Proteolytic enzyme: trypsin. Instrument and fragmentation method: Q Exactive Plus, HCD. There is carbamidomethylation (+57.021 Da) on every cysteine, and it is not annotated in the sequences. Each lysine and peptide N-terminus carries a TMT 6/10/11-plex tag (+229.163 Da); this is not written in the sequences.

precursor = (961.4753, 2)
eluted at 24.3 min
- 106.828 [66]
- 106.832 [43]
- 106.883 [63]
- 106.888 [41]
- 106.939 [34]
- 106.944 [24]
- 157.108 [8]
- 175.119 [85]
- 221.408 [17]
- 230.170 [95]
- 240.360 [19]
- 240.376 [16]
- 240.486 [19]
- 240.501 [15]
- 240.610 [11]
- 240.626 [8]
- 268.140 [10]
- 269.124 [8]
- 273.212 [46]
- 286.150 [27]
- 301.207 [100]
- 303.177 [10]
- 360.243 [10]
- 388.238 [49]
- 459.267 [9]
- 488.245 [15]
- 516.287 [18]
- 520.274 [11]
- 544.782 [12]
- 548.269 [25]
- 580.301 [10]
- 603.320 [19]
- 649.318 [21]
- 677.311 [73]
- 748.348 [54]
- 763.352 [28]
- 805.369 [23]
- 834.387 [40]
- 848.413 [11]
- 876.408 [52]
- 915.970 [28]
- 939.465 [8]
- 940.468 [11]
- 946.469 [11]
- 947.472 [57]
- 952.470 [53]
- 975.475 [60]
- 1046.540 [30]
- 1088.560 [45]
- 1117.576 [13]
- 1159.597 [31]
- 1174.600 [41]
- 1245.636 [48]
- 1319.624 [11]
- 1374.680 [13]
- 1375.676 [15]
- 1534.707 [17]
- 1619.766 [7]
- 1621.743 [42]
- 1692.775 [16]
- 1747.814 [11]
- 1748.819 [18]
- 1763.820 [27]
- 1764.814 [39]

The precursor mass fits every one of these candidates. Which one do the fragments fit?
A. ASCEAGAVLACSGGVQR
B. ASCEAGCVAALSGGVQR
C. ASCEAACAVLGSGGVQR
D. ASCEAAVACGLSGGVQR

The peptide is ASCEAGAVLACSGGVQR (A). Looking at matched b and y ions, we get 28 for A, 20 for B, 18 for C and 18 for D.

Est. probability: 99%
What each peak is:
175.119 y1
303.177 y2
459.267 y4
516.287 y5
603.320 y6
763.352 y7
834.387 y8
947.472 y9
1046.540 y10
1117.576 y11
1174.600 y12
1245.636 y13
1374.680 y14
1534.707 y15
1621.743 y16
301.207 b1
388.238 b2
548.269 b3
677.311 b4
748.348 b5
805.369 b6
876.408 b7
975.475 b8
1088.560 b9
1159.597 b10
1319.624 b11
1619.766 b15
1747.814 b16
157.108 y1-H2O
286.150 y2-NH3
273.212 a1
360.243 a2
520.274 a3
649.318 a4
848.413 a7
952.470 precursor-H2O^2+
230.170 intact tag
1375.676 y14 M+1
1748.819 b16 M+1